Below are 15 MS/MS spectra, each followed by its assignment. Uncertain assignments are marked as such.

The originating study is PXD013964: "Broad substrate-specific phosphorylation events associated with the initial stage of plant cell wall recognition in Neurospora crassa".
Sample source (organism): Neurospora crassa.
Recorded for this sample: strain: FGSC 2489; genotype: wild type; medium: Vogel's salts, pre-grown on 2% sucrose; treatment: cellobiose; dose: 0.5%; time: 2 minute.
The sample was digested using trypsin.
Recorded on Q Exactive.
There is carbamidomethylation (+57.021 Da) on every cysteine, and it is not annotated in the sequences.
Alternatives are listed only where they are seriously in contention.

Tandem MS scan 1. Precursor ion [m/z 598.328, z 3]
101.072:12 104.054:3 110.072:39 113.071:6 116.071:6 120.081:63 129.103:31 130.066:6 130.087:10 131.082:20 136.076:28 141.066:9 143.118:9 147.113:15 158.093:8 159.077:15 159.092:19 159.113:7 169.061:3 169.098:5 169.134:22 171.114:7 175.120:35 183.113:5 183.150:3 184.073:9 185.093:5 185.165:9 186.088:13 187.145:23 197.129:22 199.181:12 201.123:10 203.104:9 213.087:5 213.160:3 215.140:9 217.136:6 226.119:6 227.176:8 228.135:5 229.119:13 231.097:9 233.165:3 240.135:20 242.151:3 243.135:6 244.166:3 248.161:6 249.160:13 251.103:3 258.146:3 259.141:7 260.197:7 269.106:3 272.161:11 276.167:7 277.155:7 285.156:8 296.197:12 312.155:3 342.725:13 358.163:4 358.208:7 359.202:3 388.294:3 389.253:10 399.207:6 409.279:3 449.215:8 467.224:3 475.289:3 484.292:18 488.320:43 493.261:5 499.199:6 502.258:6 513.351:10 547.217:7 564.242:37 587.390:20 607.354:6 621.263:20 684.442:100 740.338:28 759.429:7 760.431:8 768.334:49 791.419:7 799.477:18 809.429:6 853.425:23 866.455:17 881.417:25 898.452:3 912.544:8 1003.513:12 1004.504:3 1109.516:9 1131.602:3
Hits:
* RYEN[+0.9840]GFILDPVVITR (99%)
Ion assignments:
ion	m/z
y6	684.44
imm. F	120.08
b6	768.33
y4	488.32
b4	564.24
y1	175.12
a6	740.34
imm. Y	136.08
b7	881.42
int(IT-CO)	187.15
a7	853.43
int(PV-CO)	169.13
int(PV)	197.13
b5	621.26
y5	587.39
y7	799.48
int(LD)	229.12
y6²⁺	342.73
int(IL-CO)	199.18
int(PVV)	296.20
y3	389.25
int(LD-CO)	201.12
int(IT)	215.14
int(VI-CO)	185.17
b3	449.22
y1-NH3	158.09
int(IL)	227.18
y8	912.54
b4-NH3	547.22
y2-NH3	259.14
y2	276.17
int(DP)	213.09
int(DP-CO)	185.09
int(VI)	213.16
int(DPV)	312.16
int(PVVI)	409.28

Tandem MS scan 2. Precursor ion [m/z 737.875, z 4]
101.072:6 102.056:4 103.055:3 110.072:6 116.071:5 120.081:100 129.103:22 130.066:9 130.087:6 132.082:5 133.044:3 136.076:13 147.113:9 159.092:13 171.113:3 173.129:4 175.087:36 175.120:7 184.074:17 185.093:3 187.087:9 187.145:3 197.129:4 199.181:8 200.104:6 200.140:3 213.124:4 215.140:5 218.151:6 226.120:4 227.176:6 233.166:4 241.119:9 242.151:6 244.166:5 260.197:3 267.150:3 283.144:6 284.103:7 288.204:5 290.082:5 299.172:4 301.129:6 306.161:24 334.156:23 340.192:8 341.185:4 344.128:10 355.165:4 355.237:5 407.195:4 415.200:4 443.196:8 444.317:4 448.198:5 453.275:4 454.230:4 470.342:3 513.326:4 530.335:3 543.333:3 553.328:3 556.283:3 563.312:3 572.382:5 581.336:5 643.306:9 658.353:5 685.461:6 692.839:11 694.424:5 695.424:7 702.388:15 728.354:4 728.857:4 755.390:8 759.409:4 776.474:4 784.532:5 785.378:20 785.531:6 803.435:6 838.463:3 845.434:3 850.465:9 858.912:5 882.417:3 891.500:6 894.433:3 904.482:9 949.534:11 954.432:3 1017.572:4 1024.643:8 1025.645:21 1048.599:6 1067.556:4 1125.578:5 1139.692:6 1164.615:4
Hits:
* KYDPATHCLAGAVAGGFAAALTTPMDVIK as its M+2 isotope (99%)
Ion assignments:
ion	m/z
imm. F	120.08
y1-H2O	129.10
b16²⁺	785.38
y6	702.39
imm. Y	136.08
b13²⁺	692.84
int(PMD)	344.13
y1	147.11
b12²⁺	643.31
y8	904.48
int(PMDV)	443.20
int(LAG)	242.15
y7	803.44
y1-NH3	130.09
int(AGA)	200.10
imm. H	110.07
b17²⁺	858.91
y9	1017.57
b3	407.20
int(AGAV)	299.17
b14²⁺ M+1	728.86
b14²⁺	728.35
y22²⁺	1067.56
b18²⁺	894.43
int(PMDVI)	556.28
y2	260.20
imm. C(cam)	133.04

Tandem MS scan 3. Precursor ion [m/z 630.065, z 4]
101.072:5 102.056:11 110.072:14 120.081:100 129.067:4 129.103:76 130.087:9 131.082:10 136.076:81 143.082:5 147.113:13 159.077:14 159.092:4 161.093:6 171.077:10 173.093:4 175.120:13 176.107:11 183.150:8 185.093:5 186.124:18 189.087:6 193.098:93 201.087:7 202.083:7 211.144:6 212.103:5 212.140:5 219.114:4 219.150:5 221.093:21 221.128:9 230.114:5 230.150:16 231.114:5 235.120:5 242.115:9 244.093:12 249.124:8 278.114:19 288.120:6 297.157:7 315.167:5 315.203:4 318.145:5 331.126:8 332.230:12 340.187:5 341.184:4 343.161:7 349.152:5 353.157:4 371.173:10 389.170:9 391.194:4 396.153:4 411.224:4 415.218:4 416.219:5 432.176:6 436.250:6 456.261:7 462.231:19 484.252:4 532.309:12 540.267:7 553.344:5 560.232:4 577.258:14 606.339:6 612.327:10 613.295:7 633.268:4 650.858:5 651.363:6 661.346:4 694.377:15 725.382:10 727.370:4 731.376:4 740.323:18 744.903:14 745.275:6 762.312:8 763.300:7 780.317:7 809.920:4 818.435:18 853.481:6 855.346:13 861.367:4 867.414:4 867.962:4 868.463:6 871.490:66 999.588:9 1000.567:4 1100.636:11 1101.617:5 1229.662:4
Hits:
* GYGATSNEVFTSAETKPLEAEGKK as its M+3 isotope (99%)
Ion assignments:
ion	m/z
imm. F	120.08
a2	193.10
imm. Y	136.08
y1-H2O	129.10
y8	871.49
b2	221.09
b3	278.11
y15²⁺	818.44
int(GK)	186.12
int(TK)	230.15
y13²⁺	694.38
int(SA)	159.08
y14²⁺	744.90
y1	147.11
y3	332.23
y5	532.31
int(NE)	244.09
y10	1100.64
imm. E	102.06
int(TS-H2O)	171.08
int(SA-CO)	131.08
int(FT-CO)	221.13
y9	999.59
int(TSAE)	389.17
y1-NH3	130.09
int(FT)	249.12
int(SNE)	331.13
b8-H2O	762.31
int(PL-CO)	183.15
b8	780.32
int(EGK-H2O)	297.16
int(PLEAE)	540.27
b8-NH3	763.30
int(AE)	201.09
int(NEV)	343.16
int(SN)	202.08
int(TS)	189.09
y8-H2O	853.48
int(TSNE)	432.18
y8²⁺	436.25
y11-H2O²⁺	606.34
int(SAE)	288.12
int(TS-CO)	161.09
y16²⁺ M+1	868.46
int(PL)	211.14
y12²⁺ M+1	651.36
int(GA-CO)	101.07
int(GAT)	230.11
int(FT-H2O)	231.11
y12²⁺	650.86
b4	349.15
int(EGK)	315.17
int(PLE)	340.19
int(GAT-H2O)	212.10
int(TK-H2O)	212.14
y15-NH3²⁺	809.92
int(PLEA)	411.22
y6	661.35
int(AT)	173.09
y11	1229.66
b7-H2O	633.27
y3-NH3	315.20
y16²⁺	867.96
int(GA)	129.07
b9-H2O	861.37

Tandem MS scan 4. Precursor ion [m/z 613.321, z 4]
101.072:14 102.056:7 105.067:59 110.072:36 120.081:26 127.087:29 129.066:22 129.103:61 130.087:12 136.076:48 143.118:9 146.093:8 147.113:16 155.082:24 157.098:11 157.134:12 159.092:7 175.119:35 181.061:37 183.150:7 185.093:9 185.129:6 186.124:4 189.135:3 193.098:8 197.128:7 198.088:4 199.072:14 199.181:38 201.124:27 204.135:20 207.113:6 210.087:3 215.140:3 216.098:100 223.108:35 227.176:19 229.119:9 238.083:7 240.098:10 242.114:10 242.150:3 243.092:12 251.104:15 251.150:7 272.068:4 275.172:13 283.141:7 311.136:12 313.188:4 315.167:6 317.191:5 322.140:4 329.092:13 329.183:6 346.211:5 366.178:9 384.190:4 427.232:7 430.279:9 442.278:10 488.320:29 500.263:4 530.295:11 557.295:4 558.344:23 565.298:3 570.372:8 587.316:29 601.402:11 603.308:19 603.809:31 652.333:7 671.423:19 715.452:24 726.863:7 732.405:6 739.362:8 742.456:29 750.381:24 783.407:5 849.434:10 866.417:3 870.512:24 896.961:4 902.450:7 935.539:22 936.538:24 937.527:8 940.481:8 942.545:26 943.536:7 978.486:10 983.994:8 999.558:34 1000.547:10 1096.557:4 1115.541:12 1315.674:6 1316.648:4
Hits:
* SQLGPSSGGLIHSIHEVYGPSAAGK as its M+1 isotope (99%)
Ion assignments:
ion	m/z
b2	216.10
y1-H2O	129.10
imm. Y	136.08
imm. H	110.07
y7	587.32
y8	750.38
y2	204.14
y1	147.11
imm. Q	101.07
b2-NH3	199.07
y3	275.17
y11	1115.54
y1-NH3	130.09
y6	530.30
y9	849.43
y10	978.49
int(GPS)	242.11
int(HEV)	366.18
y19²⁺	940.48
y20²⁺	983.99
y14²⁺	726.86
imm. E	102.06
b3	329.18
int(SGGL)	315.17
y13	1315.67
y15²⁺	783.41
y4	346.21
y2-H2O	186.12
y18²⁺	896.96
int(PSAAG)	384.19
b2-H2O	198.09

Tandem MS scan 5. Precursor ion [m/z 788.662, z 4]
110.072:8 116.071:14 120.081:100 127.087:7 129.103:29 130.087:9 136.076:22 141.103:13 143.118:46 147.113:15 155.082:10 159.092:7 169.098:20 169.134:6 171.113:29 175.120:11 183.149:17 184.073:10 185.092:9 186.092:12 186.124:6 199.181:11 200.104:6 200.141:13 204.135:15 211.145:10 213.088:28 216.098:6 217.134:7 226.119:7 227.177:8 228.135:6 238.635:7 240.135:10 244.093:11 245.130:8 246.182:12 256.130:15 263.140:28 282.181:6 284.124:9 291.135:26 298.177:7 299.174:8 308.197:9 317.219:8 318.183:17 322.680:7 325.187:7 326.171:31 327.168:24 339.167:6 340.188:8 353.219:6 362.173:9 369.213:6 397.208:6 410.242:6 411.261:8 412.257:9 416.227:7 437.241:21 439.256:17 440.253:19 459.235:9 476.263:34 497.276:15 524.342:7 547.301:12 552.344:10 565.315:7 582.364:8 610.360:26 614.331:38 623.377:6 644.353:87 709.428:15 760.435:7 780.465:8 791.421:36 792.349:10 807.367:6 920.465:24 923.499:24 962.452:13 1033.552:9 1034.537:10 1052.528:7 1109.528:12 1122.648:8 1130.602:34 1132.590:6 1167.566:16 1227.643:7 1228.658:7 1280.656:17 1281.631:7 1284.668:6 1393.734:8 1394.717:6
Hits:
* SPAALGIVAQSSNTGVNIDAGPPIEFPAPFGR as its M+1 isotope (80%)
* SPAALGIVAQSSN[+0.9840]TGVNIDAGPPIEFPAPFGR (10%)
* SPAALGIVAQSSNTGVN[+0.9840]IDAGPPIEFPAPFGR (5%)
The 1 Da shift has two readings: isotope or deamidation.
Ion assignments, assuming the first:
ion	m/z
imm. F	120.08
y6	644.35
y11²⁺	614.33
y7	791.42
y10	1130.60
y4	476.26
b7	610.36
b4	327.17
y8	920.47
int(PPIE)	437.24
b5	440.25
b14-NH3	1280.66
b6	497.28
b3	256.13
b8	709.43
y5	547.30
int(DAG)	244.09
y1	175.12
int(PAA)	240.14
a5	412.26
b2	185.09
y4-NH3	459.24
int(PPI)	308.20
y9	1033.55
a7	582.36
int(PIE)	340.19
b9	780.47
a4	299.17
y11	1227.64
int(AGP)	226.12
y4²⁺	238.64
y6²⁺	322.68
y12	1284.67
a3	228.14
int(PAAL)	353.22
int(PAALG)	410.24

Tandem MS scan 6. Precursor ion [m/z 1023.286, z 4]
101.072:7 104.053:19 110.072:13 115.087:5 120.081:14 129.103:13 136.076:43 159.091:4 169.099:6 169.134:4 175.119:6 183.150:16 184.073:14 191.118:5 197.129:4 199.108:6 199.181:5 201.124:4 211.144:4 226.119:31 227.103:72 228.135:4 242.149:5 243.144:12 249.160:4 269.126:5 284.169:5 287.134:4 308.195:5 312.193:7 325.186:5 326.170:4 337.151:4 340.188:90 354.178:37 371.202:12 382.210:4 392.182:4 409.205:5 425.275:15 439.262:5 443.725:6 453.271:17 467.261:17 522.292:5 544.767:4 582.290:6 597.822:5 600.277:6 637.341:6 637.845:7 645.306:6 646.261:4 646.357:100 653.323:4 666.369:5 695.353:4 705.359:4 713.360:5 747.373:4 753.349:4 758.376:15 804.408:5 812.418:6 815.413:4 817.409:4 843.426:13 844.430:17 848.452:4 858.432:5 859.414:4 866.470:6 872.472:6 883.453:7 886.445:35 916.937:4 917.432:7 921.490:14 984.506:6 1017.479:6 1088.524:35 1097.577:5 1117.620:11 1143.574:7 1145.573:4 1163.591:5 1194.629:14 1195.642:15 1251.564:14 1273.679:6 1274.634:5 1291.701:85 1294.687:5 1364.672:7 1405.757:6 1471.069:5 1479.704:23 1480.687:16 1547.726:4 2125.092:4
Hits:
* KGACDLLGAMAYLDPQQLAQSLPEIIPPLTAVLNDSHK as its M+2 isotope (90%)
Ion assignments:
ion	m/z
y12²⁺	646.36
int(LPE)	340.19
y12	1291.70
int(PE)	227.10
imm. Y	136.08
y3-NH3	354.18
b9	886.45
b11	1088.52
int(PQ)	226.12
b14	1479.70
imm. M	104.05
int(LPEI)	453.27
int(PQQL)	467.26
int(LP-CO)	183.15
y11 M+1	1195.64
b7	758.38
y11	1194.63
b3-H2O²⁺	120.08
b12	1251.56
imm. H	110.07
y1-H2O	129.10
y3	371.20
int(PLT)	312.19
b13	1364.67
y12-NH3²⁺	637.85
imm. Q	101.07
y8	883.45
b17²⁺ M+1	917.43
int(PE-CO)	199.11
y9	984.51
b10	1017.48
y5	600.28
b2-NH3	169.10
b9²⁺	443.73
y16²⁺	872.47
y7	812.42
b6	645.31
y12-H2O²⁺	637.34
y12-H2O	1273.68
y6	713.36
int(AQS-H2O)	269.13
y2	284.17
y10	1097.58
int(QL)	242.15
int(IPP)	308.20
y11²⁺	597.82
int(LP)	211.14
b17²⁺	916.94
int(LN)	228.14
int(YLD)	392.18
int(AQS)	287.13
y6-H2O	695.35
int(SL)	201.12
b8	815.41
b11²⁺	544.77
int(LDP)	326.17

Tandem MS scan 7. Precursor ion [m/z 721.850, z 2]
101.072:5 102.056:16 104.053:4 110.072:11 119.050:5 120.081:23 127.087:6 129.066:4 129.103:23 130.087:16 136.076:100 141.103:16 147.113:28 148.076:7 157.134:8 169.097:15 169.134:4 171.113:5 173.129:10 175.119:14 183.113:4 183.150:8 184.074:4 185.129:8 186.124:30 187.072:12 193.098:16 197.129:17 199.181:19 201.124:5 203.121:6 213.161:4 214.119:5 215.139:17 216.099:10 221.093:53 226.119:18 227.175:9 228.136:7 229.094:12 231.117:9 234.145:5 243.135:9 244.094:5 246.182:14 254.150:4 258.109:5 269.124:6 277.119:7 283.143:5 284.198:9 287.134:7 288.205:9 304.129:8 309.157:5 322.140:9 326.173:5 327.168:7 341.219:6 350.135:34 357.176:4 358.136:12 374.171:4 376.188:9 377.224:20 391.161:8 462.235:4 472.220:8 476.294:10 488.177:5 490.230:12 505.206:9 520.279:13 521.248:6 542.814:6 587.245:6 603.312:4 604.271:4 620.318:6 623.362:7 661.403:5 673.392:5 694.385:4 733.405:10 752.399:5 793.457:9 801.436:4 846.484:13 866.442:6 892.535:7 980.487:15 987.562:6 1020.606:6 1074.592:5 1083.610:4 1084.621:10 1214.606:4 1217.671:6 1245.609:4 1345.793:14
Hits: no confident match

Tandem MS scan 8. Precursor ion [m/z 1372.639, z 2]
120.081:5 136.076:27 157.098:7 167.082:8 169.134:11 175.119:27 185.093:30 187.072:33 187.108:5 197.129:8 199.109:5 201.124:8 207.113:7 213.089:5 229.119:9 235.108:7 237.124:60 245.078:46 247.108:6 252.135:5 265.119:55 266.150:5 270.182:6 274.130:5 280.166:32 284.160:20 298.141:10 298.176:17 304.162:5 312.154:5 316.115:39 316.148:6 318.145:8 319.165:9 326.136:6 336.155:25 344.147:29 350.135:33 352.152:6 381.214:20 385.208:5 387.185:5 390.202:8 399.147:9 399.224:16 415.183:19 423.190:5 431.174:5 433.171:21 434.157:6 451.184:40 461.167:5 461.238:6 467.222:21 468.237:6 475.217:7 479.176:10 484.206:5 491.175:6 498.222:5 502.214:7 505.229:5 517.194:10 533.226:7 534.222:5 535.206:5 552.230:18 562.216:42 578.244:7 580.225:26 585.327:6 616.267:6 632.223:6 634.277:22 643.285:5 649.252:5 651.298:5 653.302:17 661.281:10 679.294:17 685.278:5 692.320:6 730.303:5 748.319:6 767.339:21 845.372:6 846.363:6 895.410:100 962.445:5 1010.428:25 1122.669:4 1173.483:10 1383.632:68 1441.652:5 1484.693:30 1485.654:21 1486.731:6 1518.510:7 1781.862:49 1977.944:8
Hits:
* TYADEVSPVPSITPLYDGANWYER as its M+1 isotope (99%)
Ion assignments:
ion	m/z
y7	895.41
y11	1383.63
a2	237.12
b2	265.12
y15	1781.86
int(DE)	245.08
b5-H2O	562.22
b4	451.18
int(ADE)	316.12
int(YAD)	350.14
int(AD)	187.07
int(PSI-H2O)	280.17
y12	1484.69
int(SP)	185.09
int(DEV)	344.15
y1	175.12
imm. Y	136.08
b5	580.23
b3	336.16
y8	1010.43
y5	767.34
b4-H2O	433.17
y3	467.22
int(SPVP)	381.21
int(VSP)	284.16
int(ADEV)	415.18
a5	552.23
int(PSI)	298.18
b6	679.29
y4	653.30
int(PSIT)	399.22
int(PV-CO)	169.13
b6-H2O	661.28
y9	1173.48
int(YADE)	479.18
int(EVS-H2O)	298.14
int(EV)	229.12
b3-H2O	318.15
int(SP-H2O)	167.08
int(SI)	201.12
int(PV)	197.13
y17	1977.94
int(YA-CO)	207.11
int(YA)	235.11
int(SP-CO)	157.10
b8-H2O	845.37
int(EVS)	316.15
b2-H2O	247.11
int(DEV-H2O)	326.14
b7-H2O	748.32
a6	651.30
int(DEVS)	431.17
int(TP)	199.11
a4	423.19
int(VS)	187.11
int(VSP-H2O)	266.15
b9	962.45
y2	304.16

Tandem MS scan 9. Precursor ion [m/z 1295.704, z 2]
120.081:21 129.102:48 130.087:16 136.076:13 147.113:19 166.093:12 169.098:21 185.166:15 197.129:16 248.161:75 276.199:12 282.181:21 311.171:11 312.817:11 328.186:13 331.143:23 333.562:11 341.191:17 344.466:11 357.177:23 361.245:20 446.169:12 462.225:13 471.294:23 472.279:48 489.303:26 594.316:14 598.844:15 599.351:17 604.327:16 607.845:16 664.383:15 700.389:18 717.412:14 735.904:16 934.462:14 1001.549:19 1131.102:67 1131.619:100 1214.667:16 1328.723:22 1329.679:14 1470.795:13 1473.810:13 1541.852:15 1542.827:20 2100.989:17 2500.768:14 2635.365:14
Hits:
* VLDPSRPFLGFVAAAIGCLDQITK as its M+2 isotope (99%)
Ion assignments:
ion	m/z
y2	248.16
y21²⁺	1131.10
y1-H2O	129.10
y4-NH3	472.28
y4	489.30
int(IGC)	331.14
int(LDQ)	357.18
y4-H2O	471.29
b12	1328.72
imm. F	120.08
y3	361.25
y1	147.11
b13²⁺	700.39
int(PSR)	341.19
y5	604.33
b14²⁺	735.90
y1-NH3	130.09
b15	1541.85
a2	185.17
y6	717.41
y8	934.46
b14	1470.80
b3	328.19
int(GCLD)	446.17

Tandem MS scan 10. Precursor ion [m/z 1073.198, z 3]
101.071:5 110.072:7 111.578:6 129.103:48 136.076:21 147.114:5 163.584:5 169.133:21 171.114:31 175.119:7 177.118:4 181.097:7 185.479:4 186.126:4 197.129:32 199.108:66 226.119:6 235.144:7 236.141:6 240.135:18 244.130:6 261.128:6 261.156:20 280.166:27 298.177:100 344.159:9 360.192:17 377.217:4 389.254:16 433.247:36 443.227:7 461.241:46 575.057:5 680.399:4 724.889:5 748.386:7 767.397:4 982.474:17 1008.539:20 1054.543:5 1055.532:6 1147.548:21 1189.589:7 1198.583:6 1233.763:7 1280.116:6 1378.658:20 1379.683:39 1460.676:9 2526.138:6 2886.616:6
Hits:
* TPVYPTYTPPVRPAVTESYDTYEAEKNK as its M+1 isotope (90%)
Ion assignments:
ion	m/z
b3	298.18
b2	199.11
y1-H2O	129.10
b4	461.24
a4	433.25
int(PV)	197.13
a2	171.11
b3-H2O	280.17
y20²⁺	1147.55
int(PV-CO)	169.13
imm. Y	136.08
y2	261.16
y24²⁺	1378.66
y8	982.47
int(PVY)	360.19
y3	389.25
b2-H2O	181.10
b4-H2O	443.23
y21-NH3²⁺	1189.59
y2-NH3	244.13
y1	147.11

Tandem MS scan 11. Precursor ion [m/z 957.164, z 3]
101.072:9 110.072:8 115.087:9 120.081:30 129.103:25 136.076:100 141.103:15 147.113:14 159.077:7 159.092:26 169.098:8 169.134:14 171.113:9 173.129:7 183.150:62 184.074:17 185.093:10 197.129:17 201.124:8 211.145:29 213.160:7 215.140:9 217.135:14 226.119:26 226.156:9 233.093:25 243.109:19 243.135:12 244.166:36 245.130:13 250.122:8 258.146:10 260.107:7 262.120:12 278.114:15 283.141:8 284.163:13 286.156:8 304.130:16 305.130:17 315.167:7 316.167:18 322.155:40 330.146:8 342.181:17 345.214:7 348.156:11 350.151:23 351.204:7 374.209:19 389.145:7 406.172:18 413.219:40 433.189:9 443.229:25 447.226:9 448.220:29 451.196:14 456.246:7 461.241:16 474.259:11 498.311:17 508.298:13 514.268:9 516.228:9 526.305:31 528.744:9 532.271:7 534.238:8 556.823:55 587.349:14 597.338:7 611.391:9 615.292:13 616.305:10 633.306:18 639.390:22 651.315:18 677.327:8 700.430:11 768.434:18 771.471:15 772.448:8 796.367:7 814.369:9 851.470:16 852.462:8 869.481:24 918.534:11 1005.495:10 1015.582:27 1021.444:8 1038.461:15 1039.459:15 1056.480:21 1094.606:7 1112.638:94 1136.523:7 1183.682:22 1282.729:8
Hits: no peptide assigned

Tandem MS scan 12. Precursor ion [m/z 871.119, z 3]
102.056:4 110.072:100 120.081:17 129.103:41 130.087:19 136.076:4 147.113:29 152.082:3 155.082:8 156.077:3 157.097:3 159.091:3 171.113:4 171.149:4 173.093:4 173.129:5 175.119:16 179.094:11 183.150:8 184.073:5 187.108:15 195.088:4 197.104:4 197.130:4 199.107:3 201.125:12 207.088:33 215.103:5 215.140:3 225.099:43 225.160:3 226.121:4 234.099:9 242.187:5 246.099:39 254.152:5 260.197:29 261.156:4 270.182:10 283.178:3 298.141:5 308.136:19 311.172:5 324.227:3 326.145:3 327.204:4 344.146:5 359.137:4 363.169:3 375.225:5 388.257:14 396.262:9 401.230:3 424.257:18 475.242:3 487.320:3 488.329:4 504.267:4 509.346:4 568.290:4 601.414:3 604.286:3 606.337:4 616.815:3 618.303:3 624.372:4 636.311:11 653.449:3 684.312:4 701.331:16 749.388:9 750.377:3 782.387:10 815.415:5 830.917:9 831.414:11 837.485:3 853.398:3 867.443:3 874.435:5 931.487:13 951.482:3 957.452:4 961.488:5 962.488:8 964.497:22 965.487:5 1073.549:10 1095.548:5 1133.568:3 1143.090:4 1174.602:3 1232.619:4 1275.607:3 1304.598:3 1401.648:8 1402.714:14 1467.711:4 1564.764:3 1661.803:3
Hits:
* HSTPGVGLISPPPHHDIYSIEDLK as its M+2 isotope (99%)
Ion assignments:
ion	m/z
imm. H	110.07
b2	225.10
y1-H2O	129.10
b2-H2O	207.09
y2	260.20
y1	147.11
y1-NH3	130.09
b3-H2O	308.14
int(PGVGL)	424.26
b10-H2O	931.49
int(IS)	201.13
y14²⁺ M+1	831.41
b7	636.31
int(VGL)	270.18
y13²⁺	782.39
b8	749.39
y14²⁺	830.92
int(PG)	155.08
int(PGVG)	311.17
int(IS-CO)	173.13
y3	375.23
y2-H2O	242.19
b16²⁺	815.42
y15²⁺	874.44
y9	1095.55
int(PGV)	254.15
imm. Y	136.08
a2	197.10
imm. E	102.06
y10	1232.62
int(GL)	171.11
int(GVGL)	327.20
y4	504.27
b7-H2O	618.30
b3	326.15
int(GV)	157.10
y7	867.44
y10²⁺	616.82
int(TP)	199.11

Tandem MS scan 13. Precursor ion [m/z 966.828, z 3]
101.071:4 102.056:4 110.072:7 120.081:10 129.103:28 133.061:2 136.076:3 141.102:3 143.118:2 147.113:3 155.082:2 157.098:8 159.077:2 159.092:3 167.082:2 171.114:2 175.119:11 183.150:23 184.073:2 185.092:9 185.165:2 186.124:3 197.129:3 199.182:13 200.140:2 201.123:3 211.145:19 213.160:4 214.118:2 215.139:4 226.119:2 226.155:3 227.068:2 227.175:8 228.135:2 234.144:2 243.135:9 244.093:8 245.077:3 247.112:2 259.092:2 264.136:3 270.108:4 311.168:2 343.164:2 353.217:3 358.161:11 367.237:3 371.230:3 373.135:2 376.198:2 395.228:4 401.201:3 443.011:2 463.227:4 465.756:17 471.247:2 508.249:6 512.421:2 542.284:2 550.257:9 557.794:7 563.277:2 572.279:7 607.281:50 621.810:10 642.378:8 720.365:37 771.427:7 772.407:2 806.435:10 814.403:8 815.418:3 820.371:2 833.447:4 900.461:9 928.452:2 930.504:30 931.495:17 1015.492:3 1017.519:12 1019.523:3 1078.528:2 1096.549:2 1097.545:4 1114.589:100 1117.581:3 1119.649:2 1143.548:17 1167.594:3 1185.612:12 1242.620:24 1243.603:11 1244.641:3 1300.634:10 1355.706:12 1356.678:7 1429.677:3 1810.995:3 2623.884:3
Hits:
* KLETGLEEDQVIIEDAPSPIIGSSNSR as its M+1 isotope (99%)
Ion assignments:
ion	m/z
y11	1114.59
y6	607.28
y7	720.37
y9	930.50
b11	1242.62
int(PI-CO)	183.15
int(PI)	211.15
b10	1143.55
y9²⁺	465.76
int(II-CO)	199.18
b12	1355.71
y12	1185.61
y10	1017.52
y1	175.12
int(IED)	358.16
y13	1300.63
b11²⁺	621.81
b8	900.46
int(PS)	185.09
int(LE)	243.14
y5	550.26
int(DQ)	244.09
int(PS-CO)	157.10
b6	642.38
int(II)	227.18
b10²⁺	572.28
y11²⁺	557.79
b7	771.43
b9²⁺	508.25
int(PSPI)	395.23
y8	833.45
imm. E	102.06
int(LE-CO)	215.14
imm. Q	101.07
int(VI)	213.16
y11-NH3	1097.55
y4	463.23
b3	371.23
b3-H2O	353.22
b9	1015.49
y14	1429.68
int(ED)	245.08
y12-H2O	1167.59
int(LETG)	401.20
int(VI-CO)	185.17
int(EE)	259.09
b10-H2O²⁺	563.28
int(TG)	159.08
int(QV-CO)	200.14
int(QV)	228.14
y3	376.20
int(ED-H2O)	227.07
int(IIED)	471.25
int(EDQ)	373.14
int(GL)	171.11
int(GL-CO)	143.12
int(PS-H2O)	167.08

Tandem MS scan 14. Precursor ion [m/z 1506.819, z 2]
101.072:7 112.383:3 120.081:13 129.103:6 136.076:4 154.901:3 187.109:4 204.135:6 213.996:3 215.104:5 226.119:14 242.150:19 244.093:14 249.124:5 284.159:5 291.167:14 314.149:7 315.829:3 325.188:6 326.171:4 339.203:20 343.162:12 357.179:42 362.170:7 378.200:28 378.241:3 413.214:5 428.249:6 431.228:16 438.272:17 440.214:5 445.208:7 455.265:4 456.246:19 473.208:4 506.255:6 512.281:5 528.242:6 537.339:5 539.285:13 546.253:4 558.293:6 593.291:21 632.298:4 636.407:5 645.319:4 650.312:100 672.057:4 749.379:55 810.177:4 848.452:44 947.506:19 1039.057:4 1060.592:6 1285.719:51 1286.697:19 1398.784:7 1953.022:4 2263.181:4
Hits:
* LQDVFTTVGVNNPIDLPQIVVVGSQSSGK as its M+1 isotope (40%)
* LQDVFTTVGVN[+0.9840]NPIDLPQIVVVGSQSSGK (40%)
* LQDVFTTVGVNN[+0.9840]PIDLPQIVVVGSQSSGK (15%)
The 1 Da shift has two readings: isotope or deamidation.
Ion assignments, assuming the first:
ion	m/z
y7	650.31
y8	749.38
y13	1285.72
y9	848.45
b3	357.18
y4	378.20
y6	593.29
int(LPQ)	339.20
b2	242.15
b4	456.25
y10	947.51
int(PQIV)	438.27
int(QD)	244.09
int(PQ)	226.12
y3	291.17
imm. F	120.08
int(QDV)	343.16
int(DVF)	362.17
imm. Q	101.07
y14	1398.78
a4	428.25
y5	506.26
y1-H2O	129.10
y11	1060.59
int(NPI)	325.19
y2	204.14
int(PQIVV)	537.34
int(NPID)	440.21
int(DV)	215.10
int(PQIVVV)	636.41
int(FT)	249.12
y7-H2O	632.30
int(PID)	326.17
y2-NH3	187.11

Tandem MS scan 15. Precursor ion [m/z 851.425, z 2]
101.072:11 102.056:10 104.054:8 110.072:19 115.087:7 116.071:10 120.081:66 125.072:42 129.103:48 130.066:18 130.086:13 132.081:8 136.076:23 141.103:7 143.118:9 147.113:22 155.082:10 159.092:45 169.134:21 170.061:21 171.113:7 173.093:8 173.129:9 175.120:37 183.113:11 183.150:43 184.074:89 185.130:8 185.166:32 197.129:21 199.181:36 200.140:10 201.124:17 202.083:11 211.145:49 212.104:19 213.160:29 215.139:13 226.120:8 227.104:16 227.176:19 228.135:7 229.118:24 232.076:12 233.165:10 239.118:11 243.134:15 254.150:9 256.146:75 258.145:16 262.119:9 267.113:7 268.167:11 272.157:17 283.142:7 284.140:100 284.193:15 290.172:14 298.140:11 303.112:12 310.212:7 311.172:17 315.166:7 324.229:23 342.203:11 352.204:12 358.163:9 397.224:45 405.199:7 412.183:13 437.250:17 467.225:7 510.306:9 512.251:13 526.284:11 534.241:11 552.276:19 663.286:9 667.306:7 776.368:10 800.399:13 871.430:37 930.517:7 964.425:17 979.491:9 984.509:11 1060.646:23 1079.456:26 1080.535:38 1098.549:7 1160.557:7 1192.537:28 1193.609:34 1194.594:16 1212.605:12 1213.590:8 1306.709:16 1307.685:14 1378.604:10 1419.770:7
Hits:
* LLPWLDGMLEEDE[+14.0157]K (75%)
Ion assignments:
ion	m/z
y1-H2O	129.10
imm. W	159.09
a2	199.18
y10	1192.54
y9	1079.46
b3	324.23
y1	147.11
b2	227.18
y8	964.43
y2-H2O	272.16
y2	290.17
y1-NH3	130.09
y4	534.24
y6	776.37
imm. E	102.06
y5	663.29
b4	510.31
imm. M	104.05
y3	405.20